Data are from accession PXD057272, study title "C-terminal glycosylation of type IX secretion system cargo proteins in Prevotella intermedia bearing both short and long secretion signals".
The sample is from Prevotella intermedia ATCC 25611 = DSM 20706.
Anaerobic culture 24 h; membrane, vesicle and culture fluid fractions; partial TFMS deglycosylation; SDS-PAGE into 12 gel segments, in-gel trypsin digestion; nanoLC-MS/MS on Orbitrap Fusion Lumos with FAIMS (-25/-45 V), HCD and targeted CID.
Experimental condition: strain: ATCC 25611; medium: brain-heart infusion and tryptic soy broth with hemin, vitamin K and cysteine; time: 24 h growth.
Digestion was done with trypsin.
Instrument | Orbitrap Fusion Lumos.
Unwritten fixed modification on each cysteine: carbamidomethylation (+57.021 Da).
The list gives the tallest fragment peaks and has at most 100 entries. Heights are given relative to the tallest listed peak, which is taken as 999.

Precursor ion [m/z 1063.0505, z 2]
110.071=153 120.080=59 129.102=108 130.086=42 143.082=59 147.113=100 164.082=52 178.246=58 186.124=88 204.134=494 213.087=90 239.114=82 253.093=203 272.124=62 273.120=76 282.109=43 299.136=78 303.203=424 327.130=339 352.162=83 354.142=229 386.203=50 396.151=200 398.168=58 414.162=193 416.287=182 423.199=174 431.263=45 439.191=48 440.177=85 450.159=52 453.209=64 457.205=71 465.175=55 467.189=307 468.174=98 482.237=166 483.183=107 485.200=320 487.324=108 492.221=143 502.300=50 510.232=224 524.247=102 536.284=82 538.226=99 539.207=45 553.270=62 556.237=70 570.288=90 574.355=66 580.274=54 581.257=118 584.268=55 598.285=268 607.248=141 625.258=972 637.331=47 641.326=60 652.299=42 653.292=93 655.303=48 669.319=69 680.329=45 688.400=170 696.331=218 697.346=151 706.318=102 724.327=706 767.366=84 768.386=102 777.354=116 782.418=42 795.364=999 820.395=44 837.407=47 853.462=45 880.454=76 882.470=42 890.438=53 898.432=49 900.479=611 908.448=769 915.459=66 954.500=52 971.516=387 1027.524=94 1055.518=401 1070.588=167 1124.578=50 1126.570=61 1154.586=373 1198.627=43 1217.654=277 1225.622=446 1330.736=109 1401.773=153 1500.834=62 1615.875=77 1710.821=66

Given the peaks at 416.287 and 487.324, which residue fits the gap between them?
Gap 71.037: alanine (A), residue mass 71.037.

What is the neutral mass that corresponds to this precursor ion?
Taking the proton mass 1.00728 off the m/z and then multiplying by 2 gives 2124.086 Da.

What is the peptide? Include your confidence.
1) AAETHDVAIFVAPDNSAIVGK, probability 99%

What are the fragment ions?
110.071 [H immonium], 120.080 [F immonium], 129.102 [y1-H2O], 130.086 [y1-NH3], 143.082 [b2], 147.113 [y1], 186.124 [y2-H2O], 204.134 [y2], 213.087 [internal PD], 239.114 [internal TH], 253.093 [internal HD], 272.124 [b3], 273.120 [internal NSA], 303.203 [y3], 327.130 [internal PDN], 352.162 [internal HDV], 354.142 [internal THD], 386.203 [internal NSAI], 398.168 [internal APDN], 414.162 [internal PDNS], 416.287 [y4], 423.199 [internal HDVA], 431.263 [internal VAIF], 439.191 [internal AETH], 453.209 [internal THDV], 482.237 [a5], 483.183 [internal ETHD], 485.200 [internal PDNSA], 487.324 [y5], 492.221 [b5-H2O], 510.232 [b5], 574.355 [y6], 598.285 [internal PDNSAI], 607.248 [b6-H2O], 625.258 [b6], 688.400 [y7], 696.331 [a7], 706.318 [b7-H2O], 724.327 [b7], 767.366 [b15-H2O(2+)], 777.354 [b8-H2O], 795.364 [b8], 880.454 [a9], 882.470 [y9-H2O], 890.438 [b9-H2O], 900.479 [y9], 908.448 [b9], 971.516 [y10], 1027.524 [y20(2+)], 1055.518 [b10], 1070.588 [y11], 1154.586 [b11], 1217.654 [y12], 1225.622 [b12], 1330.736 [y13], 1401.773 [y14], 1500.834 [y15], 1615.875 [y16]

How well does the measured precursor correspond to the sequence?
Theory gives m/z 1063.0498; the error is then +0.6 ppm.

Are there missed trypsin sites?
The peptide contains none.

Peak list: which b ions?
b2, b3, b5, b6, b7, b8, b9, b10, b11 and b12.

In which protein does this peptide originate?
Hemin-binding protein (CTM58_03705, A0A2M8TTK8), residues 73 to 93 (other genes whose proteins hold it: 12).